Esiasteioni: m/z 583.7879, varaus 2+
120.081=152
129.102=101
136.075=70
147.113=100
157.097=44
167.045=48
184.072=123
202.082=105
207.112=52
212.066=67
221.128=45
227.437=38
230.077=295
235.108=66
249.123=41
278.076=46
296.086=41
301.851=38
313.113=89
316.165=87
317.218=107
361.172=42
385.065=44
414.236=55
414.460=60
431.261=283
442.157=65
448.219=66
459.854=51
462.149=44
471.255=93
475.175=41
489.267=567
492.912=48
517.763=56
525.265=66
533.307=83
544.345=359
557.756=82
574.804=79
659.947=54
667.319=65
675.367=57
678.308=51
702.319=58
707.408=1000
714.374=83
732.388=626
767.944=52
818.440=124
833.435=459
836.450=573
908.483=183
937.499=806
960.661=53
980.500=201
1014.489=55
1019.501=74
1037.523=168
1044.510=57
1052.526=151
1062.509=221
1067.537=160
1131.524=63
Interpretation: NDTEYINGIK 99%
PTMs: none
Formula: C50H79N13O19
Theoretical neutral mass: 1165.5615 Da
Error: -0.2 ppm
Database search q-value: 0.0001
Observed mass: 1165.561 Da
Order taken from the database: G8-I9
Marked peaks: y1-18 (129.102), Imm-Y (136.075), y1 (147.113), a2 (202.082), b2-18 (212.066), b2 (230.077), b3-18 (313.113), y3 (317.218), y4-17 (414.236), y4 (431.261), b4-18 (442.157), internal YING (448.219), y9-18^2 (517.763), y5 (544.345), y6 (707.408), y7-18 (818.440), y7 (836.450), y8 (937.499), y9 (1052.526)

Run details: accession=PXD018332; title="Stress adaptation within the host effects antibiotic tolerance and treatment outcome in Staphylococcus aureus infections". The origin of the sample is Staphylococcus aureus. Experimental condition: extract: insoluble protein fraction, trypsin digest. Protease used: trypsin. The mass spectrometer used for acquisition was Q Exactive.